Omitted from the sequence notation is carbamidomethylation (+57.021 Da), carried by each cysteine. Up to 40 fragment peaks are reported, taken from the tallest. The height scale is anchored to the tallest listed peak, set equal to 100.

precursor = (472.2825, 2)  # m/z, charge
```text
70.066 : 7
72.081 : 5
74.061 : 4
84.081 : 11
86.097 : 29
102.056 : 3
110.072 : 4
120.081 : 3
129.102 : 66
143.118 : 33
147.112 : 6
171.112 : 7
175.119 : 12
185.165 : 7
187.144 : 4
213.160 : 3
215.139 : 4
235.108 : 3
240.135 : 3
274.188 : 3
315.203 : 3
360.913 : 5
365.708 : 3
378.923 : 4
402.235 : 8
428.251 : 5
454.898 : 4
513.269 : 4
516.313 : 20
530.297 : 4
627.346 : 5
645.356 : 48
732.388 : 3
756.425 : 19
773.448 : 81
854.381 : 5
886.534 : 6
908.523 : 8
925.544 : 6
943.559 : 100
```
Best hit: GLKEELVR
How sure: near certain, 99%
Mods: none
Mass error: +0.7 ppm
Explained intensity: 71%
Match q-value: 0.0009
Observed mass: 942.550 Da
Labelled peaks:
```text
70.066 : 7 <unknown>
72.081 : 5 <V immonium>
74.061 : 4 <unknown>
84.081 : 11 <K-NH3 immonium>
86.097 : 29 <L/I immonium>
102.056 : 3 <E immonium>
110.072 : 4 <unknown>
120.081 : 3 <unknown>
129.102 : 66 <unknown>
143.118 : 33 <a2>
147.112 : 6 <unknown>
171.112 : 7 <b2>
175.119 : 12 <y1>
185.165 : 7 <int(LV-CO)>
187.144 : 4 <unknown>
213.160 : 3 <int(LV)>
215.139 : 4 <unknown>
235.108 : 3 <unknown>
240.135 : 3 <unknown>
274.188 : 3 <y2>
315.203 : 3 <unknown>
360.913 : 5 <unknown>
365.708 : 3 <unknown>
378.923 : 4 <unknown>
402.235 : 8 <unknown>
428.251 : 5 <b4>
454.898 : 4 <unknown>
513.269 : 4 <unknown>
516.313 : 20 <y4>
530.297 : 4 <unknown>
627.346 : 5 <y5-H2O>
645.356 : 48 <y5>
732.388 : 3 <unknown>
756.425 : 19 <y6-NH3>
773.448 : 81 <y6>
854.381 : 5 <unknown>
886.534 : 6 <y7>
908.523 : 8 <unknown>
925.544 : 6 <unknown>
943.559 : 100 <parent>
```

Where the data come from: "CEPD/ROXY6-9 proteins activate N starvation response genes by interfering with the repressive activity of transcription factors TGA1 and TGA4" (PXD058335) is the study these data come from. The sample is from Arabidopsis thaliana. The sample: strain: Col-0; material: root; treatment: biotin 150 µM, 1 h; extract: streptavidin pull-down of biotinylated proteins. Proteins were subjected to digestion with trypsin. The instrument in this experiment was Q Exactive HF. Fragment m/z values are singly charged equivalents where a charge could be assigned, and as recorded otherwise.